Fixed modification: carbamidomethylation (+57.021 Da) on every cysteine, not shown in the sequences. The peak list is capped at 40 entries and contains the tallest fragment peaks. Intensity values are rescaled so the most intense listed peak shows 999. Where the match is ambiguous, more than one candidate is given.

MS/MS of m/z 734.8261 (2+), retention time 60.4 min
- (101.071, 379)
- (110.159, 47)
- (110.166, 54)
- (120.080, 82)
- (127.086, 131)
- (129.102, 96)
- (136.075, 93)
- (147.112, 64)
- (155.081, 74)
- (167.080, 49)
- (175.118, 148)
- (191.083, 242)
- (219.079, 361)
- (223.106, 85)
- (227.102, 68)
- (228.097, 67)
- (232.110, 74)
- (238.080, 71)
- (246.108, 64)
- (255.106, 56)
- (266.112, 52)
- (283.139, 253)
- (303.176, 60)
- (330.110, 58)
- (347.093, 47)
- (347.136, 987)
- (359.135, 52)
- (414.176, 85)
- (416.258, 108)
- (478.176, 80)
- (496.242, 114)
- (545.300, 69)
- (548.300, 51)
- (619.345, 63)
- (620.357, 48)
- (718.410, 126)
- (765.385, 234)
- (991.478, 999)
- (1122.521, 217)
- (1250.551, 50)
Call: M(ox)AQMPEGYELQR
Est. probability: 99%
Modified residues: oxidation on M1
Error: -7.5 ppm
Bonds covered: 8 of 11
Precursor neutral mass: 1467.638 Da
Explained peaks: 101.071 = Q immonium; 136.075 = Y immonium; 155.081 = b2-CH4SO; 175.118 = y1; 191.083 = a2; 219.079 = b2; 227.102 = int. PE; 283.139 = b3-CH4SO; 303.176 = y2; 330.110 = b3-NH3; 347.136 = b3; 414.176 = b4-CH4SO; 416.258 = y3; 478.176 = b4; 496.242 = y8^2; 545.300 = y4; 765.385 = y6; 991.478 = y8; 1122.521 = y9

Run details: Digestion protease: trypsin. Fragmentation by HCD; spectra measured on Q Exactive.